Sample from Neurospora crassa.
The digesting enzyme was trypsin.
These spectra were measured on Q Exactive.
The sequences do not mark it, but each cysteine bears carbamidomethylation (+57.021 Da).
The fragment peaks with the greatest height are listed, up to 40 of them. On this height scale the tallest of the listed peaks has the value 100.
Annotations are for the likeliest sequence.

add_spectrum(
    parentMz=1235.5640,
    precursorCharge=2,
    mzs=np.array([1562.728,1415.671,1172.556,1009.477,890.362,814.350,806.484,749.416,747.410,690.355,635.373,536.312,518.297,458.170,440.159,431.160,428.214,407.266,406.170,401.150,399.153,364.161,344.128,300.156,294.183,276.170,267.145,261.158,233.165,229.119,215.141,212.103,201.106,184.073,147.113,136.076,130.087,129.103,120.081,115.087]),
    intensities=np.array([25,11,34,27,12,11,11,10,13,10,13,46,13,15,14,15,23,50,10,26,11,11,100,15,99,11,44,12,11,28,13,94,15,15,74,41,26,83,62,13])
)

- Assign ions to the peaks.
  PMD internal at 344.128 | y(2)+ at 294.183 | b(3)+ at 212.103 | y(1)-H2O+ at 129.103 | y(1)+ at 147.113 | Imm-F at 120.081 | y(3)+ at 407.266 | y(4)+ at 536.312 | Imm-Y at 136.076 | y(9)+ at 1172.556 | VE internal at 229.119 | GPMD internal at 401.150 | y(1)-NH3+ at 130.087 | y(12)+ at 1562.728 | b(5)+ at 458.170 | PMDS internal at 431.160 | b(5)-H2O+ at 440.159 | y(4)-H2O+ at 518.297 | y(5)+ at 635.373 | b(9)-H2O+ at 890.362 | LF internal at 261.158 | y(2)-H2O+ at 276.170 | LF-CO internal at 233.165 | y(11)+ at 1415.671 | y(6)+ at 749.416

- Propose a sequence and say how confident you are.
  GGPMDSSYLFDKYMENVELFK
How sure: 99%

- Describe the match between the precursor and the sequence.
  A theoretical m/z of 1235.5689 puts the error at -4.0 ppm.